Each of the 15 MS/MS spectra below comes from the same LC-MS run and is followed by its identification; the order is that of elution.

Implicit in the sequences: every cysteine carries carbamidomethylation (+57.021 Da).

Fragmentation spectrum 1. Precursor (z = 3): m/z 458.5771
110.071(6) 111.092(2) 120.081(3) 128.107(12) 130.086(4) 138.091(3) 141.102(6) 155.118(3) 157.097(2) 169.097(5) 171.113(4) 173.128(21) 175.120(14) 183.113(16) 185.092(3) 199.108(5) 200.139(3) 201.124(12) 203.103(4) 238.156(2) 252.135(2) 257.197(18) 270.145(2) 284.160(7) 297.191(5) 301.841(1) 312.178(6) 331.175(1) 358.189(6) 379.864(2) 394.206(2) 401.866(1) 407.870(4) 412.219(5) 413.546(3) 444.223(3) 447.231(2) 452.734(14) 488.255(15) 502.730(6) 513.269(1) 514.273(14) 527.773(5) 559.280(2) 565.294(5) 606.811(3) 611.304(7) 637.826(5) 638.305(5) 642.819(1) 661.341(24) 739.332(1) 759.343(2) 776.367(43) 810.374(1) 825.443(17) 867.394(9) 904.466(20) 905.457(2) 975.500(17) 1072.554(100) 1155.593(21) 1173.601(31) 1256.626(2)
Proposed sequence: VTTPAKDFTTHR, secure
Fragment annotation: 110.071 is imm(H) | 120.081 is imm(F) | 141.102 is internal-PA-CO | 169.097 is internal-PA | 171.113 is internal-TP-CO | 173.128 is a2 | 175.120 is y1 | 183.113 is b2-H2O | 185.092 is internal-TT-H2O | 199.108 is internal-TP | 200.139 is internal-AK | 201.124 is b2 | 203.103 is internal-TT | 252.135 is internal-TPA-H2O | 270.145 is internal-TPA | 284.160 is b3-H2O | 297.191 is internal-PAK | 312.178 is y2 | 331.175 is y5²⁺ | 358.189 is y9³⁺ | 412.219 is internal-PAKD | 444.223 is y7-NH3²⁺ | 452.734 is y7²⁺ | 488.255 is y8²⁺ | 514.273 is y4 | 527.773 is y9-H2O²⁺ | 637.826 is y11²⁺ | 661.341 is y5 | 759.343 is y6-NH3 | 776.367 is y6 | 904.466 is y7 | 975.500 is y8 | 1072.554 is y9 | 1155.593 is y10-H2O | 1173.601 is y10
Further peaks fit a co-eluting peptide: VSALHGAYEGQSR/3 at m/z 458.90, with 447.231 is y4 | 739.332 is y6 | 810.374 is y7 | 867.394 is y8

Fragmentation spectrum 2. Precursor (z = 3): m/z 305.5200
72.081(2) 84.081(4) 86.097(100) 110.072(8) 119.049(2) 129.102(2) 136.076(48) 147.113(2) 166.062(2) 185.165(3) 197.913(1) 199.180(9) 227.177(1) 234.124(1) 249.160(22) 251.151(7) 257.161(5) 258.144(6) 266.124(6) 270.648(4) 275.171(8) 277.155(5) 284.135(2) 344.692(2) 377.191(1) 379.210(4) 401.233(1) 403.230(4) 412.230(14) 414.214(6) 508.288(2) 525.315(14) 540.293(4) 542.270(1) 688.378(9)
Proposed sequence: LLYLHQK, secure
Fragment annotation: 84.081 is imm(K-NH3) | 86.097 is imm(L/I) | 110.072 is imm(H) | 129.102 is y1-H2O | 136.076 is imm(Y) | 147.113 is y1 | 199.180 is a2 | 227.177 is b2 | 249.160 is internal-LY-CO | 251.151 is internal-LH | 257.161 is y2-H2O | 258.144 is y2-NH3 | 266.124 is internal-HQ | 275.171 is y2 | 277.155 is internal-LY | 344.692 is y5²⁺ | 379.210 is internal-LHQ | 401.233 is y6²⁺ | 412.230 is y3 | 414.214 is internal-YLH | 508.288 is y4-NH3 | 525.315 is y4 | 542.270 is internal-YLHQ | 688.378 is y5

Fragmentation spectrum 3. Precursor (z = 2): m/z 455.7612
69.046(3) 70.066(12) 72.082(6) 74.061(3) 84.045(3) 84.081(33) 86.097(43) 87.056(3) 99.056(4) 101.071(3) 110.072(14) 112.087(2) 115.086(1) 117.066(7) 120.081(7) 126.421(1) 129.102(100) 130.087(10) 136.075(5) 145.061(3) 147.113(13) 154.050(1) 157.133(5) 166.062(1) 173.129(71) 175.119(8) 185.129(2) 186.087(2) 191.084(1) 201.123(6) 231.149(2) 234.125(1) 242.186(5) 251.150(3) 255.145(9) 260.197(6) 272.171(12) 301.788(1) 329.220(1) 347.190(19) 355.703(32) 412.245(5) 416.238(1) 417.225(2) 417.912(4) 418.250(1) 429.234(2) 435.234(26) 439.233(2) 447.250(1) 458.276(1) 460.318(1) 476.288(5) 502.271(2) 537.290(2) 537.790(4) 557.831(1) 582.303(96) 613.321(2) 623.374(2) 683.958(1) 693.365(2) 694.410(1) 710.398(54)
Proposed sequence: SLKFYPR, secure
Fragment annotation: 70.066 is imm(P) | 84.081 is imm(K-NH3) | 86.097 is imm(L/I) | 112.087 is imm(R-NH3) | 120.081 is imm(F) | 136.075 is imm(Y) | 173.129 is a2 | 175.119 is y1 | 201.123 is b2 | 242.186 is internal-LK | 255.145 is y2-NH3 | 272.171 is y2 | 329.220 is b3 | 347.190 is y5-NH3²⁺ | 355.703 is y5²⁺ | 412.245 is y6²⁺ | 417.225 is y3-H2O | 435.234 is y3 | 439.233 is internal-KFY | 447.250 is precursor-NH3²⁺ | 458.276 is b4-H2O | 476.288 is b4 | 582.303 is y4 | 710.398 is y5

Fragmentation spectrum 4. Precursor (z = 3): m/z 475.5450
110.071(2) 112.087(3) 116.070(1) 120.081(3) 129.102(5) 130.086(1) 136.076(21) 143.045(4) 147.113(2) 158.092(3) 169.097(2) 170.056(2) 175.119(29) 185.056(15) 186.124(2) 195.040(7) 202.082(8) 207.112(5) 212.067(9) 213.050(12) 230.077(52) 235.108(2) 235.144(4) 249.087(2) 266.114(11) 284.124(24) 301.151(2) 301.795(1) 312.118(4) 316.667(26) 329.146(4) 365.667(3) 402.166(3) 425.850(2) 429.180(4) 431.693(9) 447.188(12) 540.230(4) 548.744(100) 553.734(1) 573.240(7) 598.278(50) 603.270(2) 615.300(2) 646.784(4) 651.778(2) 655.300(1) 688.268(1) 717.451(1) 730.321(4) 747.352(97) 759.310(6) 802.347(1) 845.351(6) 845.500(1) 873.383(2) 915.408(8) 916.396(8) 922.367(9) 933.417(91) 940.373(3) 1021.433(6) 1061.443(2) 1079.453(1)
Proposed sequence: DNVYADDRWDR, secure
Fragment annotation: 112.087 is imm(R-NH3) | 136.076 is imm(Y) | 158.092 is y1-NH3 | 175.119 is y1 | 202.082 is a2 | 207.112 is internal-YA-CO | 212.067 is b2-H2O | 213.050 is b2-NH3 | 230.077 is b2 | 235.108 is internal-YA | 301.151 is a3 | 312.118 is b3-NH3 | 316.667 is y4²⁺ | 329.146 is b3 | 365.667 is y5-NH3²⁺ | 431.693 is y6²⁺ | 540.230 is y8-NH3²⁺ | 548.744 is y8²⁺ | 573.240 is internal-DDRW | 598.278 is y9²⁺ | 615.300 is y4-NH3 | 646.784 is y10-NH3²⁺ | 655.300 is y10²⁺ | 730.321 is y5-NH3 | 747.352 is y5 | 845.351 is y6-NH3 | 915.408 is y7-H2O | 916.396 is y7-NH3 | 933.417 is y7 | 1079.453 is y8-NH3

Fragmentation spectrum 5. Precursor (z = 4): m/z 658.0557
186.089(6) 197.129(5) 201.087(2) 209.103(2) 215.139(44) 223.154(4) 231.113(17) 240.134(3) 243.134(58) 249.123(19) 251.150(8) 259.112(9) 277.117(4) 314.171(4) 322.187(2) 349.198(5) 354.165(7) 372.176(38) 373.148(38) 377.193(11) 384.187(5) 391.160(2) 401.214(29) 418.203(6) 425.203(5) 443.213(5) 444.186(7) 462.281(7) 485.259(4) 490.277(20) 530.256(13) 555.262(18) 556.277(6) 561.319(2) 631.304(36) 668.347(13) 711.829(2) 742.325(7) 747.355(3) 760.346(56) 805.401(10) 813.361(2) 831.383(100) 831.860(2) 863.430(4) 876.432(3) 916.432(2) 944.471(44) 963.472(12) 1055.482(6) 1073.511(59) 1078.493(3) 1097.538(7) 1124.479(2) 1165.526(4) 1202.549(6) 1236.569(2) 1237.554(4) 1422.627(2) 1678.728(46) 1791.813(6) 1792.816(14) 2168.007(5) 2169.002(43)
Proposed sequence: EFNAPAAHLPCGQASDSAHLHNER, secure
Fragment annotation: 240.134 is internal-APA | 249.123 is a2 | 277.117 is b2 | 322.187 is internal-AHL | 373.148 is b3-H2O | 377.193 is internal-PAAH | 391.160 is b3 | 418.203 is y3 | 444.186 is b4-H2O | 490.277 is internal-PAAHL | 555.262 is y4 | 668.347 is y5 | 805.401 is y6 | 876.432 is y7 | 963.472 is y8 | 1078.493 is y9 | 1165.526 is y10 | 1236.569 is y11 | 1678.728 is y15 | 1791.813 is y16 | 2168.007 is y20
Further peaks fit a co-eluting peptide: LEELAETEPER/2 at m/z 658.32, with 243.134 is b2 | 372.176 is b3 | 401.214 is y3 | 485.259 is b4 | 530.256 is y4 | 631.304 is y5 | 760.346 is y6 | 831.383 is y7 | 944.471 is y8 | 1073.511 is y9 | 1202.549 is y10

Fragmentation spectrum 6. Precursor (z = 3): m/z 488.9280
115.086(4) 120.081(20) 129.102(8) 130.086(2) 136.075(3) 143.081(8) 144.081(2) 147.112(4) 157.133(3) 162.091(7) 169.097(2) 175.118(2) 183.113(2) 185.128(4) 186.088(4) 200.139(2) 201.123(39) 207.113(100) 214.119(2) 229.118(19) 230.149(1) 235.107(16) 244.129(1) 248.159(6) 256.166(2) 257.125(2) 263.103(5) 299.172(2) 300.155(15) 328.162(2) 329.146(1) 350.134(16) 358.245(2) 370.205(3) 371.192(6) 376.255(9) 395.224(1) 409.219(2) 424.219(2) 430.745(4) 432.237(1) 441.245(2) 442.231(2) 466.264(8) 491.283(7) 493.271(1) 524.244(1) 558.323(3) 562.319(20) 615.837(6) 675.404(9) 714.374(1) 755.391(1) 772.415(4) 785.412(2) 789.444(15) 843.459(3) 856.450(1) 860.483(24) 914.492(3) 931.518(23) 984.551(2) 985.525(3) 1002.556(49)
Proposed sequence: SFDIAAANLADKTK, secure
Fragment annotation: 115.086 is internal-AA-CO | 120.081 is imm(F) | 129.102 is y1-H2O | 130.086 is y1-NH3 | 143.081 is internal-AA | 147.112 is y1 | 157.133 is internal-IA-CO | 185.128 is internal-IA | 186.088 is internal-AN | 201.123 is internal-DI-CO | 207.113 is a2 | 214.119 is internal-AAA | 229.118 is internal-DI | 230.149 is y2-H2O | 235.107 is b2 | 244.129 is internal-DK | 248.159 is y2 | 256.166 is internal-IAA | 257.125 is internal-AAN | 263.103 is internal-FD | 299.172 is internal-ANL | 300.155 is internal-DIA | 328.162 is internal-AAAN | 350.134 is b3 | 358.245 is y3-H2O | 370.205 is internal-AANL | 371.192 is internal-DIAA | 376.255 is y3 | 395.224 is y7²⁺ | 430.745 is y8²⁺ | 466.264 is y9²⁺ | 491.283 is y4 | 493.271 is y10-NH3²⁺ | 558.323 is y11²⁺ | 562.319 is y5 | 615.837 is y12²⁺ | 675.404 is y6 | 772.415 is y7-NH3 | 789.444 is y7 | 843.459 is y8-NH3 | 860.483 is y8 | 914.492 is y9-NH3 | 931.518 is y9 | 984.551 is y10-H2O | 985.525 is y10-NH3 | 1002.556 is y10

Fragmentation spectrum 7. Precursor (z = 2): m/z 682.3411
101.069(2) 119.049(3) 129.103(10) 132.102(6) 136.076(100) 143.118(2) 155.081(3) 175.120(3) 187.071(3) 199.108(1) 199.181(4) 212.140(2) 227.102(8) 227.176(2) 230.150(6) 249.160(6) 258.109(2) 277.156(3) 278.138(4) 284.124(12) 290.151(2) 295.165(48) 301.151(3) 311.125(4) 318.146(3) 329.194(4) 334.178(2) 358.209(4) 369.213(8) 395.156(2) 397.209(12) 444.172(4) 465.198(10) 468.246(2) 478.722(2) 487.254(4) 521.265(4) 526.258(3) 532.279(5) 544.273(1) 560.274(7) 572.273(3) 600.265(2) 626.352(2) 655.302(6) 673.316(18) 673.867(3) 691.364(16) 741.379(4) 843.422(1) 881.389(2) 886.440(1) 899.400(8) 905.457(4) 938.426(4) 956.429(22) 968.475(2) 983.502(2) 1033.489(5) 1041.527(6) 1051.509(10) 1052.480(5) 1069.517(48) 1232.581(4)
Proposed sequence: TKQEGEPEGLYL, secure
Fragment annotation: 132.102 is y1 | 136.076 is imm(Y) | 187.071 is internal-EG | 199.108 is internal-EP-CO | 212.140 is b2-H2O | 227.102 is internal-EP | 230.150 is b2 | 258.109 is internal-QE | 277.156 is y2-H2O | 284.124 is internal-GEP | 295.165 is y2 | 334.178 is internal-GLY | 358.209 is b3 | 397.209 is internal-PEGL | 444.172 is internal-QEGE | 478.722 is b9²⁺ | 487.254 is b4 | 526.258 is b5-H2O | 544.273 is b5 | 560.274 is internal-PEGLY | 655.302 is b6-H2O | 673.316 is b6 | 691.364 is y6 | 938.426 is b9-H2O | 956.429 is b9 | 1041.527 is a10 | 1051.509 is b10-H2O | 1052.480 is b10-NH3 | 1069.517 is b10 | 1232.581 is b11

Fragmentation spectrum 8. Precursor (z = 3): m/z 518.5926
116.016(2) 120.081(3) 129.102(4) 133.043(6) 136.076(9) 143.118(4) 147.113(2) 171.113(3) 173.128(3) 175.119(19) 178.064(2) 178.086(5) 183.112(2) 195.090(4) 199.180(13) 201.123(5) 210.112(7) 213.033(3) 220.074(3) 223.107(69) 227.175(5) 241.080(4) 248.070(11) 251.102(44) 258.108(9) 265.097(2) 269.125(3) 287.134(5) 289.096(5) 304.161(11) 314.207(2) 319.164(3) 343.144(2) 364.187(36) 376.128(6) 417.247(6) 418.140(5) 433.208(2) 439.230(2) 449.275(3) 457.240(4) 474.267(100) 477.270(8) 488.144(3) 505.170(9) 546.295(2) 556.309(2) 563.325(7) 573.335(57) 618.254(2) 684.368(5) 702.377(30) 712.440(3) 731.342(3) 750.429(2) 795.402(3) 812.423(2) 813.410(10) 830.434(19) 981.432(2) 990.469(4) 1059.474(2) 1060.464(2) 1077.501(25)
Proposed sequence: SYLISCQEVGIER, secure
Fragment annotation: 133.043 is imm(C(cam)) | 136.076 is imm(Y) | 143.118 is internal-GI-CO | 171.113 is internal-GI | 173.128 is internal-IS-CO | 175.119 is y1 | 183.112 is internal-IS-H2O | 199.180 is internal-LI-CO | 201.123 is internal-IS | 220.074 is internal-SC-CO | 223.107 is a2 | 227.175 is internal-LI | 248.070 is internal-SC | 251.102 is b2 | 258.108 is internal-QE | 287.134 is y2-NH3 | 289.096 is internal-CQ | 304.161 is y2 | 314.207 is internal-LIS | 364.187 is b3 | 376.128 is internal-SCQ | 417.247 is y3 | 418.140 is internal-CQE | 449.275 is a4 | 457.240 is y4-NH3 | 474.267 is y4 | 477.270 is b4 | 505.170 is internal-SCQE | 546.295 is b5-H2O | 556.309 is y5-NH3 | 573.335 is y5 | 684.368 is y6-H2O | 702.377 is y6 | 812.423 is y7-H2O | 813.410 is y7-NH3 | 830.434 is y7 | 981.432 is b8 | 990.469 is y8 | 1060.464 is y9-NH3 | 1077.501 is y9

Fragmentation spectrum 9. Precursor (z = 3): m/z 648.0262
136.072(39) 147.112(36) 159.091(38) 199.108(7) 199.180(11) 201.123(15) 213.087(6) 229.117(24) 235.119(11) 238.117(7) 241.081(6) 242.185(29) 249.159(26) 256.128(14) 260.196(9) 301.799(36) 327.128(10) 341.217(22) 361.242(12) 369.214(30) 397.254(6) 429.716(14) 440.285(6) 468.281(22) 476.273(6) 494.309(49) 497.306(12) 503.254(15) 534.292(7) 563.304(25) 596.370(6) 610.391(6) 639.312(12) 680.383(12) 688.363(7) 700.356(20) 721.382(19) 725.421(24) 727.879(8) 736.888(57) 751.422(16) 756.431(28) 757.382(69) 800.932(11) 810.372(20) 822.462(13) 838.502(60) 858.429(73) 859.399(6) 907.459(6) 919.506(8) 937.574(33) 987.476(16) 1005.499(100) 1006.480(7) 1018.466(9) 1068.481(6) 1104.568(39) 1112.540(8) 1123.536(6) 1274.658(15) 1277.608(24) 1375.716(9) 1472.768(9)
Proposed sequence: LDLKPTGLVFTGHSDTLK, secure
Fragment annotation: 147.112 is y1 | 199.108 is internal-PT | 201.123 is a2 | 229.117 is b2 | 238.117 is internal-PTG-H2O | 242.185 is y2-H2O | 256.128 is internal-PTG | 260.196 is y2 | 361.242 is y3 | 369.214 is internal-PTGL | 429.716 is y8²⁺ | 440.285 is internal-LKPT | 468.281 is internal-PTGLV | 476.273 is y4 | 503.254 is y9²⁺ | 534.292 is y15³⁺ | 563.304 is y5 | 688.363 is y13²⁺ | 700.356 is y6 | 725.421 is b7 | 727.879 is y14-H2O²⁺ | 736.888 is y14²⁺ | 757.382 is y7 | 800.932 is y15²⁺ | 838.502 is b8 | 858.429 is y8 | 937.574 is b9 | 987.476 is y9-H2O | 1005.499 is y9 | 1104.568 is y10 | 1274.658 is y12 | 1375.716 is y13 | 1472.768 is y14
Further peaks fit a co-eluting peptide: YGPSLM(ox)PGGDEAAWPHIK/3 at m/z 647.98, with 397.254 is y3 | 494.309 is y4 | 680.383 is y5 | 751.422 is y6 | 822.462 is y7

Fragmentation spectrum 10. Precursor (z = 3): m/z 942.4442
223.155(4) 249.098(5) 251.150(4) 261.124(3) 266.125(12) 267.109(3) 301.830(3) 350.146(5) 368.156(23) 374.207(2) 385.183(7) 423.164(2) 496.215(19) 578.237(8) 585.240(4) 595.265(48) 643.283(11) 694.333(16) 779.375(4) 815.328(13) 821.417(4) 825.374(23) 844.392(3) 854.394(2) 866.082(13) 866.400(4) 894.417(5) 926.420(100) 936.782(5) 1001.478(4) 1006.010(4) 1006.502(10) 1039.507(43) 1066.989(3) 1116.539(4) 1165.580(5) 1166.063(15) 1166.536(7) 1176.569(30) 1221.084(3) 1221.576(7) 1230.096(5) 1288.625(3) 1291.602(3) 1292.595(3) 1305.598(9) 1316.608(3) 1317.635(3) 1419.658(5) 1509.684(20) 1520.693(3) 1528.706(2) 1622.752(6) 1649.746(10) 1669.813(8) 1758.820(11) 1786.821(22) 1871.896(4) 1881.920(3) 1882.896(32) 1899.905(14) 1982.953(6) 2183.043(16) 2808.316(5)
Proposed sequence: TEHQFGDKPYLGFEHITMVPYCR, secure
Fragment annotation: 223.155 is internal-HI-CO | 249.098 is internal-EH-H2O | 251.150 is internal-HI | 261.124 is internal-PY | 266.125 is internal-HQ | 267.109 is internal-EH | 350.146 is b3-H2O | 368.156 is b3 | 374.207 is internal-PYL | 496.215 is b4 | 578.237 is y4-NH3 | 595.265 is y4 | 643.283 is b5 | 694.333 is y5 | 815.328 is b7 | 825.374 is y6 | 926.420 is y7 | 936.782 is precursor-NH3³⁺ | 1006.010 is y16²⁺ | 1039.507 is y8 | 1176.569 is y9 | 1221.084 is y20-NH3²⁺ | 1221.576 is y20-NH3²⁺ isotope | 1288.625 is a11 | 1305.598 is y10 | 1316.608 is b11 | 1509.684 is y12 | 1520.693 is b13 | 1649.746 is b14 | 1758.820 is a15 | 1786.821 is b15 | 1871.896 is a16 | 1882.896 is y15 | 1899.905 is b16 | 1982.953 is b17-H2O | 2183.043 is y18

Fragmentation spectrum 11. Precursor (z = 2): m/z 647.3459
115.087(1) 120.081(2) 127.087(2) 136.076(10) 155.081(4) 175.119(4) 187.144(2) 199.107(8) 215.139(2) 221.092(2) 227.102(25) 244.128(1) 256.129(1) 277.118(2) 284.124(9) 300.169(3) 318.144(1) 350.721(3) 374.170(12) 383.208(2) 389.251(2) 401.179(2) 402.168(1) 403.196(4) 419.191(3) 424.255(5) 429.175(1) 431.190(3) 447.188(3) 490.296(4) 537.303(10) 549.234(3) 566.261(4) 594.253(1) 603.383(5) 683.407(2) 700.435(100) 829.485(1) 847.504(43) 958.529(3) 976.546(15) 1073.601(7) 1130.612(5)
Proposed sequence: YGPEFPLTTIR, secure
Fragment annotation: 120.081 is imm(F) | 127.087 is internal-GP-CO | 136.076 is imm(Y) | 155.081 is internal-GP | 175.119 is y1 | 187.144 is internal-LT-CO | 199.107 is internal-PE-CO | 215.139 is internal-LT | 221.092 is b2 | 227.102 is internal-PE | 277.118 is internal-EF | 284.124 is internal-GPE | 318.144 is b3 | 350.721 is y6²⁺ | 374.170 is internal-PEF | 389.251 is y3 | 419.191 is a4 | 424.255 is y7²⁺ | 429.175 is b4-H2O | 431.190 is internal-GPEF | 447.188 is b4 | 490.296 is y4 | 537.303 is y9²⁺ | 566.261 is a5 | 594.253 is b5 | 603.383 is y5 | 683.407 is y6-NH3 | 700.435 is y6 | 829.485 is y7-H2O | 847.504 is y7 | 958.529 is y8-H2O | 976.546 is y8 | 1073.601 is y9 | 1130.612 is y10

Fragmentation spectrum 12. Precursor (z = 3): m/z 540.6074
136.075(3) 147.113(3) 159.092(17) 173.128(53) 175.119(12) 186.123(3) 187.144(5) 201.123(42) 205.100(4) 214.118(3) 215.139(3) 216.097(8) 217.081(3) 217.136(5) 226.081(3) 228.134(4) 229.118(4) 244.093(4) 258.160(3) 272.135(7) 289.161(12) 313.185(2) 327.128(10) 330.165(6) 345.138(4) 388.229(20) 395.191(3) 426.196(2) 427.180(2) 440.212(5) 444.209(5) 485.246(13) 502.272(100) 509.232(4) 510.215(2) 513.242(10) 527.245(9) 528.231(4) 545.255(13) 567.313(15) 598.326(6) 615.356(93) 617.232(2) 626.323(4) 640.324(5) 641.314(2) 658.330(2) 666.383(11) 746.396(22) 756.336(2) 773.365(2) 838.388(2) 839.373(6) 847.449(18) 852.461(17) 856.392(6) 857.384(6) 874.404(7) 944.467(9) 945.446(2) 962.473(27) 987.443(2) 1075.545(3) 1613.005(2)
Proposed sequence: SLENTLDTMINVNR, secure
Fragment annotation: 173.128 is a2 | 175.119 is y1 | 186.123 is internal-NV-CO | 187.144 is internal-TL-CO | 201.123 is b2 | 214.118 is internal-NV | 215.139 is internal-TL | 216.097 is internal-NT | 217.081 is internal-DT | 226.081 is internal-EN-H2O | 228.134 is internal-IN | 229.118 is internal-LD | 244.093 is internal-EN | 272.135 is y2-NH3 | 289.161 is y2 | 327.128 is internal-ENT-H2O | 330.165 is b3 | 345.138 is internal-ENT | 388.229 is y3 | 426.196 is b4-H2O | 427.180 is b4-NH3 | 444.209 is b4 | 485.246 is y4-NH3 | 502.272 is y4 | 527.245 is b5-H2O | 528.231 is b5-NH3 | 545.255 is b5 | 598.326 is y5-NH3 | 615.356 is y5 | 640.324 is b6-H2O | 641.314 is b6-NH3 | 746.396 is y6 | 756.336 is b7-NH3 | 773.365 is b7 | 847.449 is y7 | 857.384 is b8-NH3 | 944.467 is y8-H2O | 945.446 is y8-NH3 | 962.473 is y8 | 987.443 is b9-H2O | 1075.545 is y9

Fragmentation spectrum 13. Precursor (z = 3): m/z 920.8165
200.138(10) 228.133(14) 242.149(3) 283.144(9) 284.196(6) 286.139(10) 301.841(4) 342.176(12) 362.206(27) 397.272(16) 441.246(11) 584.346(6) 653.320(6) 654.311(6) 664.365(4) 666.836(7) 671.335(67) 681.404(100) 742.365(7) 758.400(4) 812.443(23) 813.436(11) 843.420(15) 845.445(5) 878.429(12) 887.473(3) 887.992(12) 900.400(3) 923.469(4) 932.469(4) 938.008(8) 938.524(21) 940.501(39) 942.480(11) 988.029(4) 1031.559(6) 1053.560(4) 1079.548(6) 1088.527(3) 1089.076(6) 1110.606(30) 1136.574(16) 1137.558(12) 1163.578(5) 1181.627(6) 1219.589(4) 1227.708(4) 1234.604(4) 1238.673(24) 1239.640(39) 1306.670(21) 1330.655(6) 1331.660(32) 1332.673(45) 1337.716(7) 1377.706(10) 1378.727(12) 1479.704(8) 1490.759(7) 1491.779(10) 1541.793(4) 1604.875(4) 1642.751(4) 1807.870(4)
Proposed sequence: NINVYETASNLGFVGAGIQMPPNVVR, probable
Fragment annotation: 200.138 is a2 | 228.133 is b2 | 242.149 is internal-AGI | 342.176 is b3 | 441.246 is b4 | 584.346 is y5 | 664.365 is y6-NH3 | 681.404 is y6 | 812.443 is y7 | 923.469 is y8-NH3 | 940.501 is y8 | 1110.606 is y10 | 1181.627 is y11 | 1219.589 is b11 | 1238.673 is y12 | 1337.716 is y13

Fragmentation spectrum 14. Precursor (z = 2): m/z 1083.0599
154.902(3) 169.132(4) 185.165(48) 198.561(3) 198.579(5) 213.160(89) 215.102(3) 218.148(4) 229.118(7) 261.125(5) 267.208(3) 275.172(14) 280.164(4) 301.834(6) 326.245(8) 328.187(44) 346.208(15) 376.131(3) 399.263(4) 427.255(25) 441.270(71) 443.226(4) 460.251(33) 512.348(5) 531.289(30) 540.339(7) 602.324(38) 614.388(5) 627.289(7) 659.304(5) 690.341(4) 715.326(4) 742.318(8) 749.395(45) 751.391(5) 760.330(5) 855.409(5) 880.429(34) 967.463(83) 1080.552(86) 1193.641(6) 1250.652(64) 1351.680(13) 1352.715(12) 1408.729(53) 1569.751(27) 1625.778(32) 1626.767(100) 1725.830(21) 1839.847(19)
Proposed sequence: IVLDVGCGTGILSMFAANAGAK, secure
Fragment annotation: 185.165 is a2 | 213.160 is b2 | 215.102 is internal-DV | 218.148 is y2 | 229.118 is internal-LD | 275.172 is y3 | 326.245 is b3 | 328.187 is internal-VLD | 346.208 is y4 | 376.131 is internal-GCGT | 427.255 is internal-VLDV | 441.270 is b4 | 443.226 is y5-NH3 | 460.251 is y5 | 512.348 is a5 | 531.289 is y6 | 540.339 is b5 | 602.324 is y7 | 749.395 is y8 | 880.429 is y9 | 967.463 is y10 | 1080.552 is y11 | 1193.641 is y12 | 1250.652 is y13 | 1408.729 is y15 | 1625.778 is y17 | 1839.847 is y19

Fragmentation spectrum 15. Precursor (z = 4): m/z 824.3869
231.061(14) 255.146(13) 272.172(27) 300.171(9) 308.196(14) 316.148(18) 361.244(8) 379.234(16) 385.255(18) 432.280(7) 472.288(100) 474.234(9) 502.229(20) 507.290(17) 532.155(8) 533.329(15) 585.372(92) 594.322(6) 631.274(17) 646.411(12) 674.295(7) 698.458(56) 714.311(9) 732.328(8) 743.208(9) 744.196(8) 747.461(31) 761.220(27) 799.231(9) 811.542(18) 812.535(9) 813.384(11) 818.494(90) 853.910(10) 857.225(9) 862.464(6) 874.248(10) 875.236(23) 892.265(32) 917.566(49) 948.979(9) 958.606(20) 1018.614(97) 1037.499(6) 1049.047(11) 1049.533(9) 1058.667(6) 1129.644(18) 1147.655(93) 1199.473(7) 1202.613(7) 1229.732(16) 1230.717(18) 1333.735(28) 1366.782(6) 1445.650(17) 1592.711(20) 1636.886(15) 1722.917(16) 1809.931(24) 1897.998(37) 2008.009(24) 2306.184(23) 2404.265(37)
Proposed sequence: DDEGDNDMPPLAQSSSGPDHGDVFLLLSLPR, secure
Fragment annotation: 231.061 is b2 | 255.146 is y2-NH3 | 272.172 is y2 | 308.196 is internal-PPL | 379.234 is internal-PPLA | 385.255 is y3 | 472.288 is y4 | 507.290 is internal-PPLAQ | 532.155 is b5 | 585.372 is y5 | 594.322 is internal-PPLAQS | 698.458 is y6 | 743.208 is b7-H2O | 744.196 is b7-NH3 | 761.220 is b7 | 811.542 is y7 | 874.248 is b8-H2O | 875.236 is b8-NH3 | 892.265 is b8 | 948.979 is y18²⁺ | 958.606 is y8 | 1229.732 is y11 | 1366.782 is y12 | 1722.917 is y16 | 1809.931 is y17 | 2008.009 is y19-NH3 | 2306.184 is y22
Further peaks fit a co-eluting peptide: SDLWETVATITATIK/2 at m/z 824.94, with 316.148 is b3 | 361.244 is y3 | 432.280 is y4 | 502.229 is b4 | 533.329 is y5 | 631.274 is b5 | 646.411 is y6 | 747.461 is y7 | 818.494 is y8 | 917.566 is y9 | 1018.614 is y10 | 1147.655 is y11 | 1333.735 is y12

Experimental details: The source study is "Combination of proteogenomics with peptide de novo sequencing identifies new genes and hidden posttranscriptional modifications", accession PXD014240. The biological material was derived from Sordaria macrospora. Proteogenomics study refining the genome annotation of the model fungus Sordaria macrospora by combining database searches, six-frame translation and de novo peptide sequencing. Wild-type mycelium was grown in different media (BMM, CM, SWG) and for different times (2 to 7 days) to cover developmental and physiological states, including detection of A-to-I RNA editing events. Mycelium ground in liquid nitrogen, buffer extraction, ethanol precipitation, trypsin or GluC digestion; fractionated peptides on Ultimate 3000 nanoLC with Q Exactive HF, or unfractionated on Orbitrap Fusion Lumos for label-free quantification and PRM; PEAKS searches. The sample: strain: R19027 (wild type); genotype: wild type; genome: PRJNA391581; material: mycelium; time: 7 days; medium: BMM liquid medium; method: trypsin digestion, pH 8. Enzymatic digestion was performed using trypsin.